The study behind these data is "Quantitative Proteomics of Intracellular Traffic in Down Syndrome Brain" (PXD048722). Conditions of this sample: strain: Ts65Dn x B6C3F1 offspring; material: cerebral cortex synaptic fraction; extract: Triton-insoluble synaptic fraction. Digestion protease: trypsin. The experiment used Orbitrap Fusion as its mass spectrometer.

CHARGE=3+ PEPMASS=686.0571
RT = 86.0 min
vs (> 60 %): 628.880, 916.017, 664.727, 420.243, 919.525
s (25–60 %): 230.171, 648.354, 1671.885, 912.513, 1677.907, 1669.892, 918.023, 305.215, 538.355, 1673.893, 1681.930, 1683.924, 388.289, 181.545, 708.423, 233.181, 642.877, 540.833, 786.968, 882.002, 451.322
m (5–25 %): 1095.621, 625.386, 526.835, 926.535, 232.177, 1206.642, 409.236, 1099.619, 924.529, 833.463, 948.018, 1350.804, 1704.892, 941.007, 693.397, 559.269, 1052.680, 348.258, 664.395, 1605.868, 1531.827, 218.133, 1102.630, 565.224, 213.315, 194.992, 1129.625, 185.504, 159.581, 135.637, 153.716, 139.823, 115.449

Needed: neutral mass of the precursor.
2055.149 Da; that is (m/z − 1.00728) times 3.

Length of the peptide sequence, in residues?
The peptide is 10 residues long.

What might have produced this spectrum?
* [+304.2071]-DVEK[+304.2071]GFM[+15.9949]SSK[+304.2071] [secure, 99%]

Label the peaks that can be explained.
664.73 → prec-CH4SO+++
420.24 → b1
648.35 → b3
912.51 → y6-CH4SO
305.22 → tag ion
538.36 → y2
708.42 → y4-CH4SO
642.88 → b6++
540.83 → b4++
451.32 → y1
625.39 → y3

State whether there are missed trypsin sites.
1 in total, after K4.

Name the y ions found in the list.
y1, y2 and y3.

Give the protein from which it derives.
Dynamin-1 (Dnm1, P39053), residues 574 to 583; it is shared, with other genes numbering 1.

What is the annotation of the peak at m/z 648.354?
The ion b3 accounts for m/z 648.354: the first 3 residues (DVE), charge 1+.